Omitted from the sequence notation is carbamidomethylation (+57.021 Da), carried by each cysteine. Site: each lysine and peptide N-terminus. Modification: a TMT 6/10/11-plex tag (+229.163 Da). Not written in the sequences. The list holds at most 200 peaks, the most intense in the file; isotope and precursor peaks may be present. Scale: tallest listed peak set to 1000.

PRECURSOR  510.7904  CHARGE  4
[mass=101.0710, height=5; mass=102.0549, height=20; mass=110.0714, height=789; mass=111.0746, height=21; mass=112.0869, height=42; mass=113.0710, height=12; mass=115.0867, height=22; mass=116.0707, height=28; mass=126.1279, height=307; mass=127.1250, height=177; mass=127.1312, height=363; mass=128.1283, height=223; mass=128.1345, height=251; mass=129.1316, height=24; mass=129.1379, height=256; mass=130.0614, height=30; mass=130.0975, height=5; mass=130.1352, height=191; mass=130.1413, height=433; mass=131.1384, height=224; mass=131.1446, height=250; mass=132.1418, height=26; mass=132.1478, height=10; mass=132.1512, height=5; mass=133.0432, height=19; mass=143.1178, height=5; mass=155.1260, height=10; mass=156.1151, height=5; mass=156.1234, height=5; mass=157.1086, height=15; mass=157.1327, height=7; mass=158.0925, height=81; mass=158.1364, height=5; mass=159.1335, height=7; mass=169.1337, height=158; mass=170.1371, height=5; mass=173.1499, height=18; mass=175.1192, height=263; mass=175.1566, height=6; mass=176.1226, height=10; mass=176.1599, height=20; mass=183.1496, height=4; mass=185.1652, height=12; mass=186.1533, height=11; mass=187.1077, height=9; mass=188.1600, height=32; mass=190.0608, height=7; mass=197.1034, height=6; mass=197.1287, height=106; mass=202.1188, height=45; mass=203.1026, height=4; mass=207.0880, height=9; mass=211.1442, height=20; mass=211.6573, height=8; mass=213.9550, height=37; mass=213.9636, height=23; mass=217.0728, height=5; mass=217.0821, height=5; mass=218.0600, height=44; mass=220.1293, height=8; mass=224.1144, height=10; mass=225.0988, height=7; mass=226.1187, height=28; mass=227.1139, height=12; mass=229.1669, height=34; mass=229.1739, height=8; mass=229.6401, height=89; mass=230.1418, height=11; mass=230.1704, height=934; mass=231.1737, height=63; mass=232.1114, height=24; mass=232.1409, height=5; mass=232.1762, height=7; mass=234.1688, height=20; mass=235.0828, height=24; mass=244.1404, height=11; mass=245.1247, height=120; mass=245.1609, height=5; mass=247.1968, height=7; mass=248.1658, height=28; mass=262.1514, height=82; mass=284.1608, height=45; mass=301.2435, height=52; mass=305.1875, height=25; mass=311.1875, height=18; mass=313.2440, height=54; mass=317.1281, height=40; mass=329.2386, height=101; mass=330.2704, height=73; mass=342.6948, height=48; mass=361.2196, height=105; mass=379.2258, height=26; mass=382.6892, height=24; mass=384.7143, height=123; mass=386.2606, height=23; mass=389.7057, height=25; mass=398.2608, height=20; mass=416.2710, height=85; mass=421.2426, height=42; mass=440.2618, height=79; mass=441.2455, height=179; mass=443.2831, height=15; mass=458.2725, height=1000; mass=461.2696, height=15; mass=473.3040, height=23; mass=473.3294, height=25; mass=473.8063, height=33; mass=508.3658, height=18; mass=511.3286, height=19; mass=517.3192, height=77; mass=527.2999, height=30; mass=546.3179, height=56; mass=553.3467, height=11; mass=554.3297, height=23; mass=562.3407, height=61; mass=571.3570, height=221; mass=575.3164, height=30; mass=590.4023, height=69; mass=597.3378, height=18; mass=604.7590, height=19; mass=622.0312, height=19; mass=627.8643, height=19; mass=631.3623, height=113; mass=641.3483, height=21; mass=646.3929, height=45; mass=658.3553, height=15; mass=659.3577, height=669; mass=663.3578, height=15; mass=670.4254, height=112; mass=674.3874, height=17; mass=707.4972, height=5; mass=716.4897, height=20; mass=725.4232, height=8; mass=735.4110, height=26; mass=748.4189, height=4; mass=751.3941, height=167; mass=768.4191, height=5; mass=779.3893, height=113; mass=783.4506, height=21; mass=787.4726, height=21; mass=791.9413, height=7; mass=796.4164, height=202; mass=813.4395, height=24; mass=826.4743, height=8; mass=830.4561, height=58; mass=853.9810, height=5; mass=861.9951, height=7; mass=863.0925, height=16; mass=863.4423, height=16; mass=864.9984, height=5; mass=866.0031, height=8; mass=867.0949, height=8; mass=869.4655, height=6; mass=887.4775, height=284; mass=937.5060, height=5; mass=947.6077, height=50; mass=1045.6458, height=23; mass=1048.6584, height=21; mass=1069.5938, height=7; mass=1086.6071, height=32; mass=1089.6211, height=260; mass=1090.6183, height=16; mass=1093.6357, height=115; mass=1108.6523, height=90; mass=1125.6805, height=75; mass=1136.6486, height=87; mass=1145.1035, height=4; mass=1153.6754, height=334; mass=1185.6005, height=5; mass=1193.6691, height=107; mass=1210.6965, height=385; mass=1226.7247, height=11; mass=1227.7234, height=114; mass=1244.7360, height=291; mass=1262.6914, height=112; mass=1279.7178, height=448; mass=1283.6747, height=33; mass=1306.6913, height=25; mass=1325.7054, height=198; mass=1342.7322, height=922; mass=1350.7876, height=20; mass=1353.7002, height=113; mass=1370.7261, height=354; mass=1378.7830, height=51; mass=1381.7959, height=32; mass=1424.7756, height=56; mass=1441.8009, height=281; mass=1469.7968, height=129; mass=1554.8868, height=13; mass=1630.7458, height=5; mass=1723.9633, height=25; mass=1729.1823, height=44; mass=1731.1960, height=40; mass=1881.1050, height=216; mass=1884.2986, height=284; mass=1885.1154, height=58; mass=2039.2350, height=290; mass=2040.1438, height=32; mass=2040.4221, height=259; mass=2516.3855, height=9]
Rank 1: VSENHKGCVLPVSR
ID confidence: confident
PTMs: only the fixed ones; Calculated mass: 2039.1352 Da; Error: -1.3 ppm; Share of listed intensity explained: 72%; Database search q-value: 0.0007; Species: Homo sapiens
Assigned peaks: 458.2725 is y4 | 230.1704 is cleaved tag | 1342.7322 is a8 | 110.0714 is imm. H | 659.3577 is b4 | 130.1413 is tag reporter | 1210.6965 is b7 | 127.1312 is tag reporter | 1370.7261 is b8 | 1153.6754 is b6 | 126.1279 is tag reporter | 1244.7360 is y9 | 887.4775 is y8 | 1441.8009 is a9 | 175.1192 is y1 | 129.1379 is tag reporter | 128.1345 is tag reporter | 131.1446 is tag reporter | 131.1384 is tag reporter | 128.1283 is tag reporter | 571.3570 is y5 | 796.4164 is b5 | 130.1352 is tag reporter | 441.2455 is y4-NH3 | 127.1250 is tag reporter | 169.1337 is internal PV-CO | 1469.7968 is b9 | 245.1247 is y2-NH3 | 1353.7002 is b8-NH3 | 631.3623 is a4 | 779.3893 is b5-NH3 | 670.4254 is y6 | 1193.6691 is b7-NH3 | 197.1287 is internal PV | 361.2196 is y3 | 329.2386 is b1 | 229.6401 is y4++ | 1136.6486 is b6-NH3 | 416.2710 is b2 | 262.1514 is y2 | 158.0925 is y1-NH3 | 440.2618 is y4-H2O | 517.3192 is a3 | 1125.6805 is a6 | 231.1737 is cleaved tag isotope | 830.4561 is y7 | 301.2435 is a1 | 284.1608 is internal PVS | 218.0600 is internal GC | 112.0869 is imm. R-NH3 | 317.1281 is internal GCV | 1381.7959 is y10 | 2040.1438 is p | 575.3164 is internal KGC | 527.2999 is b3-H2O | 132.1418 is tag reporter isotope | 389.7057 is b5-H2O++ | 129.1316 is tag reporter | 554.3297 is y5-NH3 | 641.3483 is b4-H2O | 111.0746 is imm. H isotope | 398.2608 is b2-H2O | 102.0549 is imm. E | 211.1442 is internal LP | 133.0432 is imm. C(cam) | 597.3378 is b7-NH3++ | 674.3874 is internal KGCV | 157.1086 is y1-H2O | 461.2696 is y10+++ | 244.1404 is y2-H2O | 1226.7247 is y9-H2O | 230.1418 is y4++ isotope | 553.3467 is y5-H2O | 176.1226 is y1 isotope | 132.1478 is tag reporter isotope | 187.1077 is internal VS | 791.9413 is b10++ | 232.1762 is cleaved tag 2nd isotope | 869.4655 is y8-H2O | 170.1371 is internal PV-CO isotope | 217.0821 is internal SE | 768.4191 is a5 | 183.1496 is internal LP-CO | 748.4189 is y11++

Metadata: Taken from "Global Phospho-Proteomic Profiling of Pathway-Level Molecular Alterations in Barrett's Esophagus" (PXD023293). organism=Homo sapiens. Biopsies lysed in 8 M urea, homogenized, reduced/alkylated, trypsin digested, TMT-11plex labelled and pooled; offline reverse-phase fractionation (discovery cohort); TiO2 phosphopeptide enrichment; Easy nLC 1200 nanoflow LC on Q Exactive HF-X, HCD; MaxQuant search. The sample: material: esophageal biopsy; multiplexed: Barrett's esophagus, paired adjacent normal and non-Barrett's control biopsies. The peptides result from digestion with trypsin. Spectrometer: Q Exactive HF-X. These are deconvoluted peaks, so an ion of higher charge, the precursor included, can appear at its 1+ m/z.